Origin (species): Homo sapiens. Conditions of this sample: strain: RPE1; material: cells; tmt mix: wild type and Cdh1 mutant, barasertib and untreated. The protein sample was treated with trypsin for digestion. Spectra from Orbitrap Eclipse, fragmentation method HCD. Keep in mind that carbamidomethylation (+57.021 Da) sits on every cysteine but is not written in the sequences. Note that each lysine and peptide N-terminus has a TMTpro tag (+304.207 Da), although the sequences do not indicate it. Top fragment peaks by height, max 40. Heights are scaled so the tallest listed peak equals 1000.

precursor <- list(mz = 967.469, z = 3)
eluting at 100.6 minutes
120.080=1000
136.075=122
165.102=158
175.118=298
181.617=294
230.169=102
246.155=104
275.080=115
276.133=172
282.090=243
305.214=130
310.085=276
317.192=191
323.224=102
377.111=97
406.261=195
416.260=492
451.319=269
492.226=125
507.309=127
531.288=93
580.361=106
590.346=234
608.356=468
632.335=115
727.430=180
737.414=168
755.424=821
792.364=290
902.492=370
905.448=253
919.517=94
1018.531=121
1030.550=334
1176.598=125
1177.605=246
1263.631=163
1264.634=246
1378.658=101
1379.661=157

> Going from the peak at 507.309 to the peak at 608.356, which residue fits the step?
Gap: 101.047 | Match: threonine (T) | Residue mass: 101.048

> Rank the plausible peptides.
TTTFFQFCNADSGTLLCTDVAAR, secure

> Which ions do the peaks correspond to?
imm. F: 120.080
y1: 175.118
y2: 246.155
int. CN: 275.080
int. FQ: 276.133
tag ion: 305.214
y3: 317.192
int. CTD: 377.111
b1: 406.261
y4: 416.260
b2: 507.309
y5: 531.288
a3: 580.361
b3-H2O: 590.346
b3: 608.356
y6: 632.335
a4: 727.430
b4-H2O: 737.414
b4: 755.424
y7: 792.364
b5: 902.492
y8: 905.448
y9: 1018.531
b6: 1030.550
y11: 1176.598
y12: 1263.631
y12 iso1: 1264.634
y13: 1378.658
y13 iso1: 1379.661